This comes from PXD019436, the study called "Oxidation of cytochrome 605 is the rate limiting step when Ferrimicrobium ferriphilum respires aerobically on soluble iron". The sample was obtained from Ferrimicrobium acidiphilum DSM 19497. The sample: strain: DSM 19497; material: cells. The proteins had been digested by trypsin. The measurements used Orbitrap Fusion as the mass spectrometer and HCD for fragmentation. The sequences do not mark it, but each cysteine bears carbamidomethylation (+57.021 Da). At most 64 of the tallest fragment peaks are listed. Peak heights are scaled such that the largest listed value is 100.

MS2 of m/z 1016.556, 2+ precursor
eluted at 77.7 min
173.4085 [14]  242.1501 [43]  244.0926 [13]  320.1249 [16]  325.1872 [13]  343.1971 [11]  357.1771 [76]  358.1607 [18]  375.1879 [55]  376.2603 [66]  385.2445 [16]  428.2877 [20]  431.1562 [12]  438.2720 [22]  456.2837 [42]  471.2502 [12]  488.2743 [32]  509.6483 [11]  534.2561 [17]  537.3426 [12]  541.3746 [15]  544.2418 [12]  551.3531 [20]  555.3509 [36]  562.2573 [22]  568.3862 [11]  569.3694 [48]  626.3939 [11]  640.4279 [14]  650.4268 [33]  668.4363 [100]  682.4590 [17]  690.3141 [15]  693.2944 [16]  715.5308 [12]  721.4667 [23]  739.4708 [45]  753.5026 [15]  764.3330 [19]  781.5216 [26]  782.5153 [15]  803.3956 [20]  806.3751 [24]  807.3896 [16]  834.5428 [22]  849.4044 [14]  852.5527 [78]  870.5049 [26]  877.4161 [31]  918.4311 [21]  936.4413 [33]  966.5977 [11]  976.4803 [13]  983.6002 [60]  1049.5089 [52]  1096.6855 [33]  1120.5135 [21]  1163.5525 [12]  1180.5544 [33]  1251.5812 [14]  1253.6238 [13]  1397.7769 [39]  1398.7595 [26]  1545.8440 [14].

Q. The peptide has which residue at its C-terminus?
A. Leucine or isoleucine, written L/I.

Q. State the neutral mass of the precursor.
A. A neutral mass of 2031.097 Da follows from (m/z − 1.00728) × 2.

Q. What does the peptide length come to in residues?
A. Length: 19 residues.

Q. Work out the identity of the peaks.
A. 375.1879 (y3 +QDL), 488.2743 (y4 +L), 807.3896 (y7 +DGF), 936.4413 (y8 +E), 1049.5089 (y9 +I), 1180.5544 (y10 +M), 1251.5812 (y11 +A), 385.2445 (b4), 456.2837 (b5 +A), 569.3694 (b6 +I), 668.4363 (b7 +V), 781.5216 (b8 +L), 852.5527 (b9 +A), 983.6002 (b10 +M), 1096.6855 (b11 +I), 1397.7769 (b14 +EDG), 357.1771 (y3-H2O), 358.1607 (y3-NH3), 471.2502 (y4-NH3), 918.4311 (y8-H2O), 438.2720 (b5-H2O), 551.3531 (b6-H2O), 650.4268 (b7-H2O), 834.5428 (b9-H2O), 428.2877 (a5), 541.3746 (a6), 242.1501 (int LQ), 244.0926 (int QD), 320.1249 (int DGF), 343.1971 (int GLTA)

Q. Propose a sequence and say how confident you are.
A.
- LGLTAIVLAMIEDGFLQDL | confident

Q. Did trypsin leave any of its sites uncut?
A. Zero.

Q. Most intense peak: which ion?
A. The peak at m/z 668.4363 belongs to b7, i.e. the first 7 residues (LGLTAIV), charge 1+.